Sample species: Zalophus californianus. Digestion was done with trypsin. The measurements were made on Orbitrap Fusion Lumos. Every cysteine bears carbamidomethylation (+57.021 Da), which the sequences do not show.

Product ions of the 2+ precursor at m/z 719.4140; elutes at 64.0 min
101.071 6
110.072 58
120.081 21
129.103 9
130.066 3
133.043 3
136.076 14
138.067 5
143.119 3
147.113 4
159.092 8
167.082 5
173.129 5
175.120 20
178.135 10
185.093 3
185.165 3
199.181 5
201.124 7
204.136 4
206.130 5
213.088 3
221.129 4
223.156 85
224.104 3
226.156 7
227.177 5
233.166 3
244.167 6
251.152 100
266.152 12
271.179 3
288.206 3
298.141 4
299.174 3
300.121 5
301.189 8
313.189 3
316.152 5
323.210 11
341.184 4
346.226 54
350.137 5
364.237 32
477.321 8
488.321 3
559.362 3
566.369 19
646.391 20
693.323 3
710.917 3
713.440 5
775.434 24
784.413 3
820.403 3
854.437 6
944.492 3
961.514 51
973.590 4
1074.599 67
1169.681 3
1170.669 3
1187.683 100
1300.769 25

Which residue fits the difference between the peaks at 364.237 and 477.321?
The gap equals 113.084 and corresponds to leucine or isoleucine (L/I), which has a residue mass of 113.084.

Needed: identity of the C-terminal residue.
Residue: arginine (R).

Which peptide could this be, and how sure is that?
HLILWESASLLR
Estimated probability: 0.99

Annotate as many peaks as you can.
immonium H (110.072); immonium W (159.092); internal-SL-CO (173.129); y1 (175.120); internal-LI-CO (199.181); internal-SL (201.124); a2 (223.156); internal-LI (227.177); b2 (251.152); y2-NH3 (271.179); y2 (288.206); b3-H2O (346.226); b3 (364.237); b4 (477.321); y4 (488.321); y5 (559.362); y6 (646.391); y7 (775.434); y8-NH3 (944.492); y8 (961.514); y9 (1074.599); y10-H2O (1169.681); y10 (1187.683); y11 (1300.769)

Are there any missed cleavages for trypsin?
Missed cleavages: none.

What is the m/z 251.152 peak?
The ion b2 gives the peak at m/z 251.152; it corresponds to the first 2 residues (HL), charge 1+.